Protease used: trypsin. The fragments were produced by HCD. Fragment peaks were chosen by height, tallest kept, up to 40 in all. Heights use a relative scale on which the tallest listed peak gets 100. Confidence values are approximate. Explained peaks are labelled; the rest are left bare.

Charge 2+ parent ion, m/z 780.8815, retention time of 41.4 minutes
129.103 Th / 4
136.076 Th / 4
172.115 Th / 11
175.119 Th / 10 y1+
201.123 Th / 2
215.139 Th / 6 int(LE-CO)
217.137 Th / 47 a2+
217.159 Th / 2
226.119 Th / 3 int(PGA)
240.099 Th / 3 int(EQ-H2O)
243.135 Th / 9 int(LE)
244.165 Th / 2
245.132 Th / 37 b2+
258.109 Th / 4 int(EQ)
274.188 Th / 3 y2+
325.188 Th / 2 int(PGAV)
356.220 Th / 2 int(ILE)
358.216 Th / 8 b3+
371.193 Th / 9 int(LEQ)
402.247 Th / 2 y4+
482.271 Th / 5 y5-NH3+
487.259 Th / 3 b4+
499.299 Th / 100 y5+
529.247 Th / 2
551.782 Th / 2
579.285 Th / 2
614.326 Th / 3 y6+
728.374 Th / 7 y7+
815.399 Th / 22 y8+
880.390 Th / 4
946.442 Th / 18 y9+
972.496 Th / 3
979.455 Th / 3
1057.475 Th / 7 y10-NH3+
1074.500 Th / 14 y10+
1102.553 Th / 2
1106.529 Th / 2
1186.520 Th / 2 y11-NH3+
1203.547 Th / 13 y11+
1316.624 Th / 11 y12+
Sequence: MILEQMSNDPGAVR
Estimated confidence: 99%
Modified residues: none | Elemental formula: C64H109N19O22S2 | Calculated monoisotopic mass: 1559.7436 Da | Precursor error: +3.1 ppm | Share of listed intensity explained: 89% | Measured neutral mass: 1559.748 Da | Order taken from the database: M1-I2, G11-A12